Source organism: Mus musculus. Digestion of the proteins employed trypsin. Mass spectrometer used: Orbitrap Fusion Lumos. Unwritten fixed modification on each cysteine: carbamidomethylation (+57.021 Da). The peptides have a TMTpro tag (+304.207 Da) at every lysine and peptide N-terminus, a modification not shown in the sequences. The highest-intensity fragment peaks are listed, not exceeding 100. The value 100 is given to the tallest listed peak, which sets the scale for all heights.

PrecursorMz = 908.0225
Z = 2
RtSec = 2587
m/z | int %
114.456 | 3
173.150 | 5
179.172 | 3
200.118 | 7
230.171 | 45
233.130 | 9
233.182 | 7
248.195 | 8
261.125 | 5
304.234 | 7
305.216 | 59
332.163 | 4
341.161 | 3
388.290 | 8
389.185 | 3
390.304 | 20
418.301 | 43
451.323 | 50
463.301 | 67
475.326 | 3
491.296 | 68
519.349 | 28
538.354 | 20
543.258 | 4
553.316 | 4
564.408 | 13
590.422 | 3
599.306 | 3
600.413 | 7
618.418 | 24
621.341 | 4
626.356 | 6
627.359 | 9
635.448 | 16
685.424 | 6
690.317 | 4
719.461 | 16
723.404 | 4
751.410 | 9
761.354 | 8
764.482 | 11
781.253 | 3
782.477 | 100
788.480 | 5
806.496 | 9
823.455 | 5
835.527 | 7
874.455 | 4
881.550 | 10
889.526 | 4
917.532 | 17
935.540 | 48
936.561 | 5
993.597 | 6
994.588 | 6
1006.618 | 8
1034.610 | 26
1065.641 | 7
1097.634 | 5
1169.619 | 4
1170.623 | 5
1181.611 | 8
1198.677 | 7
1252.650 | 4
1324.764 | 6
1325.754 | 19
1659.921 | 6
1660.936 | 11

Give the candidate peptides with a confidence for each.
WPYAGTAEAIK [confident, 99%]

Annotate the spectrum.
305.216: whole tag
332.163: int. PYA
389.185: int. PYAG
451.323: y_1+
463.301: a_1+
491.296: b_1+
564.408: y_2+
618.418: y_3-NH3+
635.448: y_3+
751.410: b_3+
764.482: y_4+
835.527: y_5+
936.561: y_6+
993.597: y_7+
1324.764: y_10+

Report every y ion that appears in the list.
y1, y2, y3, y4, y5, y6, y7 and y10.

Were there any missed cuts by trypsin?
No, none.

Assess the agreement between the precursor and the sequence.
The error is +4.5 ppm relative to the theoretical m/z of 908.0185.